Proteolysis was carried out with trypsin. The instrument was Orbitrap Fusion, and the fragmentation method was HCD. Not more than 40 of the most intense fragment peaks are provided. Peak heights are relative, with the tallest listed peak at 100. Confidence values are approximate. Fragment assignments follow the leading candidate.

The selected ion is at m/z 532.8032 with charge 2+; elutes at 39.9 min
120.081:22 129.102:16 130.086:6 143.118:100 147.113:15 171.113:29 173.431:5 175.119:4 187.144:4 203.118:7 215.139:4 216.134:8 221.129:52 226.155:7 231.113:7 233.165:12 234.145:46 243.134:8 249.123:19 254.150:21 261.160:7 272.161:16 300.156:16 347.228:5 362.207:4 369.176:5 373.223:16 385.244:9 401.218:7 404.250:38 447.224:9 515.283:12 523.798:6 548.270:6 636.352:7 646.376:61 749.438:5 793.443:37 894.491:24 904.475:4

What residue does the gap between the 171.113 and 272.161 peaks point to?
The spacing of 101.048 matches threonine (T), whose residue mass is 101.048.

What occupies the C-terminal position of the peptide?
Lysine (K).

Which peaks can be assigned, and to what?
y1: 147.113
y2: 234.145
y3: 347.228
y4: 404.250
y6: 646.376
y7: 793.443
y8: 894.491
b2: 171.113
b3: 272.161
y1-H2O: 129.102
y1-NH3: 130.086
y2-H2O: 216.134
y5-H2O: 515.283
b3-H2O: 254.150
b4-H2O: 401.218
a2: 143.118
precursor-H2O++: 523.798
LT-CO internal: 187.144
LT internal: 215.139
TF-CO internal: 221.129
TF-H2O internal: 231.113
FI-CO internal: 233.165
IE internal: 243.134
TF internal: 249.123
FI internal: 261.160
IEG internal: 300.156
LTF internal: 362.207
FIEG internal: 447.224
imm. F: 120.081

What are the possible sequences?
1. GLTFIEGISK - 99%

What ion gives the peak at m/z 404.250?
m/z 404.250 is due to y4, that is, the last 4 residues (GISK), charge 1+.

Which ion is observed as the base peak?
What appears at m/z 143.118 is a2, namely the first 2 residues (GL), charge 1+, minus CO.

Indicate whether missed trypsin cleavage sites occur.
No.